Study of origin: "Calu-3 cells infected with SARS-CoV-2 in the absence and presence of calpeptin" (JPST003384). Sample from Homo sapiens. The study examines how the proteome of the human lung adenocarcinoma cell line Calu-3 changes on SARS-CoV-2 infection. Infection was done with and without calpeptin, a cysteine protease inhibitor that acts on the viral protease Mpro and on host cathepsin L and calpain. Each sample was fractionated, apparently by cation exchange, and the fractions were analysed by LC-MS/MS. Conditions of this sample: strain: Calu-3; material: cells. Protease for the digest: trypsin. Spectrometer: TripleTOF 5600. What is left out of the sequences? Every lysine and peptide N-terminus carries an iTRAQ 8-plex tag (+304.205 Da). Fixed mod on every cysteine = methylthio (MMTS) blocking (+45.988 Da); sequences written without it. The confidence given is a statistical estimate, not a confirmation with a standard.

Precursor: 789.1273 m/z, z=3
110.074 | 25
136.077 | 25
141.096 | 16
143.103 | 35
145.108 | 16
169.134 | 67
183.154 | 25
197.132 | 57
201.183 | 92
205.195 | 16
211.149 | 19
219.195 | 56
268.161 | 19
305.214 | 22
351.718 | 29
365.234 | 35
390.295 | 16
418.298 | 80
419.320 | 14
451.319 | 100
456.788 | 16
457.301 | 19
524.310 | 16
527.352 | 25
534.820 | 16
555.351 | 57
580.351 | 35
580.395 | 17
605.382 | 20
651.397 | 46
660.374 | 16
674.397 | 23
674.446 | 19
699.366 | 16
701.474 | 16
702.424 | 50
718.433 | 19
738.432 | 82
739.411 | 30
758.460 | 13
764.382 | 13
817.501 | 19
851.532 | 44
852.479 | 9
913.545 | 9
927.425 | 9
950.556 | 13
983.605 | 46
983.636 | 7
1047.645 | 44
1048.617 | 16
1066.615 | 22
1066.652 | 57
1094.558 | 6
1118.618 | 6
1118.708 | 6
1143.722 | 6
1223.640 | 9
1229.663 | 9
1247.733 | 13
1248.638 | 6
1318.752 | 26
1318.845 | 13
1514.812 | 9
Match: IHFPLATYAPVISAEK 0.99
Chemical formula: C98[13C]14H177N25[15N]2O28 | Calculated mass: 2364.3667 Da | Precursor mass error: -2.8 ppm | Matched intensity: 46% | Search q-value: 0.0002 | Measured neutral mass: 2364.360 Da | Residues whose order the peaks leave open: P4-L5, T7-Y8, P10-I12
Peak identities: 110.074 immonium H; 136.077 immonium Y; 305.214 tag ion; 351.718 b_3(2+); 390.295 a_1; 418.298 b_1; 451.319 y_1; 456.788 b_5(2+); 527.352 a_2; 555.351 b_2; 580.351 y_2; 651.397 y_3; 702.424 b_3; 738.432 y_4; 983.605 b_6; 1047.645 y_7; 1066.652 b_7-H2O; 1247.733 b_8; 1318.752 b_9